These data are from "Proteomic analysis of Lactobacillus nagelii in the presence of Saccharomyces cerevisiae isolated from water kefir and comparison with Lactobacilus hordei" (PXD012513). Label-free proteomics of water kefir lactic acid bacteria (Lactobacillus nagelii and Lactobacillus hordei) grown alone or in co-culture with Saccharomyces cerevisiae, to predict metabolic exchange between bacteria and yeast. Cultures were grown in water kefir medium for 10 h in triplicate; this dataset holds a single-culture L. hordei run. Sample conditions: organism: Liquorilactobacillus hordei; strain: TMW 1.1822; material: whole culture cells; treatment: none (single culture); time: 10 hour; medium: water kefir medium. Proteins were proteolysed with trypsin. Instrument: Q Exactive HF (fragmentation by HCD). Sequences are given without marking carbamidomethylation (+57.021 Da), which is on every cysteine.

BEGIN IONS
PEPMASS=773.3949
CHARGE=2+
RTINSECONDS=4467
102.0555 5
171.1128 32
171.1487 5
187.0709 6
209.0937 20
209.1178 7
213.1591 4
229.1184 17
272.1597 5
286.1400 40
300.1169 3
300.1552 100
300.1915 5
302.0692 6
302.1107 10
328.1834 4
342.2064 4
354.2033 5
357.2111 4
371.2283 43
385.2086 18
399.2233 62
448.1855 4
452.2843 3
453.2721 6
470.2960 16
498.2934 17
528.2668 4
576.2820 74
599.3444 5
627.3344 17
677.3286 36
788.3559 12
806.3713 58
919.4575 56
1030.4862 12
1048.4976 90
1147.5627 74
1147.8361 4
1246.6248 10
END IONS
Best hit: LGEVVEIETPGGSMK
Probability: 0.99
Other contenders: nothing close
Modified residues: none
Share of listed intensity explained: 89%
From protein: Transcription elongation factor GreA (greA, A0A3S6QNM6)
Taxon: Liquorilactobacillus hordei
Order not fixed by the main ion series: L1-G2, P10-K15
Assigned peaks: 300.16 [b3]; 1048.50 [y10]; 576.28 [y6]; 1147.56 [y11]; 399.22 [b4]; 806.37 [y8]; 919.46 [y9]; 371.23 [a4]; 286.14 [int. GEV]; 677.33 [y7]; 171.11 [b2]; 385.21 [int. GEVV]; 498.29 [b5]; 627.33 [b6]; 229.12 [int. EV]; 470.30 [a5]; 1030.49 [y10-H2O]; 788.36 [y8-H2O]; 1246.62 [y12]; 187.07 [int. GE]; 102.06 [imm(E)]; 272.16 [a3]